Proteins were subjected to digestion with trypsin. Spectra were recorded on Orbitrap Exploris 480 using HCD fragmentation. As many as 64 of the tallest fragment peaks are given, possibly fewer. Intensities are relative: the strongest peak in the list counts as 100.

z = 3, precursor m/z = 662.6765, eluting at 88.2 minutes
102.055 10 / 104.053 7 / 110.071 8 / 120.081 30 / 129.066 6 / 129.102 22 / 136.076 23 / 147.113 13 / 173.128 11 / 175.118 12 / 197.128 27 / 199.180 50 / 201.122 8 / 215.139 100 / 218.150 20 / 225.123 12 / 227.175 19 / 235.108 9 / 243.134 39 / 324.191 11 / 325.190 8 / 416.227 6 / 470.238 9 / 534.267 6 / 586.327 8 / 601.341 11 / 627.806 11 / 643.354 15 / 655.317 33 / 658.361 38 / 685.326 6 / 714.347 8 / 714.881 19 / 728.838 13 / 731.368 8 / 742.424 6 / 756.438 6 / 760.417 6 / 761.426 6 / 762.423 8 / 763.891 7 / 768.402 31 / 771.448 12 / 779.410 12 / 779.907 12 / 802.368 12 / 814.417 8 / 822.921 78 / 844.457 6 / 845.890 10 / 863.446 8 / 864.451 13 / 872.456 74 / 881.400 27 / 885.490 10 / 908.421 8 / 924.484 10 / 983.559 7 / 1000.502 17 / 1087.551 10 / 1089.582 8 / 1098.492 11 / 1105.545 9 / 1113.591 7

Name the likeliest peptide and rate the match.
1) EIVSELDRYIIGQHDAK: 0.90

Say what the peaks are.
a1 (102.055) | imm(H) (110.071) | y1-H2O (129.102) | imm(Y) (136.076) | y1 (147.113) | internal II-CO (199.180) | y2-NH3 (201.122) | a2 (215.139) | y2 (218.150) | b2-H2O (225.123) | internal II (227.175) | b2 (243.134) | b3-H2O (324.191) | y4 (470.238) | y6 (655.317) | y12^2 (714.881) | y7 (768.402) | y13^2 (779.410) | y13^2 13C (779.907) | y14^2 (822.921) | y15-H2O^2 (863.446) | y8-NH3 (864.451) | y15^2 (872.456) | b8-H2O (924.484) | b9-H2O (1087.551) | b9 (1105.545)

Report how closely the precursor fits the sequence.
Expected m/z 662.6812; deviation -7.1 ppm.